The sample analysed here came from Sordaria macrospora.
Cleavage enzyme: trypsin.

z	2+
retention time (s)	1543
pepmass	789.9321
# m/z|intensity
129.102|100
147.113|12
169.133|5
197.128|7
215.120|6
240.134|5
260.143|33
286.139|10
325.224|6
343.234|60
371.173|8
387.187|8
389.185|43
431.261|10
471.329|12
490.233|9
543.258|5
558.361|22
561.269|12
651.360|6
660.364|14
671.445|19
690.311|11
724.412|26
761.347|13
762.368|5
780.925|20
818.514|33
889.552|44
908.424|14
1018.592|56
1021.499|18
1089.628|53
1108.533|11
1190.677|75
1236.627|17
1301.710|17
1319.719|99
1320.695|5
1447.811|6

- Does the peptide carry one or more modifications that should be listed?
  No, none.

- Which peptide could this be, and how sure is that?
  * MKETAEAFLSKPVK, 99%

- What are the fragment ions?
  129.102 y1-18; 147.113 y1; 169.133 internal-PV-28; 197.128 internal-PV; 260.143 b2; 325.224 y3-18; 343.234 y3; 371.173 b3-18; 389.185 b3; 471.329 y4; 490.233 b4; 543.258 b5-18; 558.361 y5; 561.269 b5; 651.360 y12-18(2+); 660.364 y12(2+); 671.445 y6; 690.311 b6; 724.412 y13(2+); 761.347 b7; 780.925 precursor-18(2+); 818.514 y7; 889.552 y8; 908.424 b8; 1018.592 y9; 1021.499 b9; 1089.628 y10; 1108.533 b10; 1190.677 y11; 1236.627 b11; 1301.710 y12-18; 1319.719 y12; 1447.811 y13